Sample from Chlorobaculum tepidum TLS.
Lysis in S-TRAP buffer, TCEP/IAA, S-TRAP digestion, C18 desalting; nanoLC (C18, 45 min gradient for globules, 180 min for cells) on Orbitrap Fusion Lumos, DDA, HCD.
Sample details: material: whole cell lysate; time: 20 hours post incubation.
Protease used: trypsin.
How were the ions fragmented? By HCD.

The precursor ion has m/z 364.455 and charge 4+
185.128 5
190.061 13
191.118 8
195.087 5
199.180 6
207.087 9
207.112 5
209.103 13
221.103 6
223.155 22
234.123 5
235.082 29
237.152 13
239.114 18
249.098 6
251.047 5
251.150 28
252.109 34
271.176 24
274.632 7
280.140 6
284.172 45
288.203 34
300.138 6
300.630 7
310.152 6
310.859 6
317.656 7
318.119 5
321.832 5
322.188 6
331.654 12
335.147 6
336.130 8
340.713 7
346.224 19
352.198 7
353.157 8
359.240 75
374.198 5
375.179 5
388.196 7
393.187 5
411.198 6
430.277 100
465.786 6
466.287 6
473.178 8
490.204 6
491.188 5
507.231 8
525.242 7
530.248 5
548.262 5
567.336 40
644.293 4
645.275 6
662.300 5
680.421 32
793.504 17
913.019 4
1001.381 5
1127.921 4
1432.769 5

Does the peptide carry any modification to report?
Nope.

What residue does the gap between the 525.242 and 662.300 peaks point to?
The difference is 137.058, which corresponds to histidine (H), residue mass 137.059.

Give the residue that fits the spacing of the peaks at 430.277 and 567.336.
Gap 137.059: histidine (H), residue mass 137.059.

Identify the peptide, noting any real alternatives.
NHTATHLLHAALR
Confidence: near certain, 99%

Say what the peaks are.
{"185.128": "internal AL", "209.103": "internal HA", "221.103": "internal HT-H2O", "223.155": "internal HL-CO", "235.082": "b2-NH3", "239.114": "internal HT", "251.150": "internal HL", "252.109": "b2", "271.176": "y2-NH3", "280.140": "internal HAA", "284.172": "y5 2+", "288.203": "y2", "310.152": "internal HTA", "310.859": "y8 3+", "322.188": "internal LHA", "331.654": "b6 2+", "335.147": "b3-H2O", "336.130": "b3-NH3", "340.713": "y6 2+", "352.198": "internal THL", "353.157": "b3", "359.240": "y3", "388.196": "b7 2+", "411.198": "internal HTAT", "430.277": "y4", "465.786": "y8 2+", "466.287": "y8 2+ isotope", "507.231": "b5-H2O", "525.242": "b5", "567.336": "y5", "644.293": "b6-H2O", "645.275": "b6-NH3", "662.300": "b6", "680.421": "y6", "793.504": "y7"}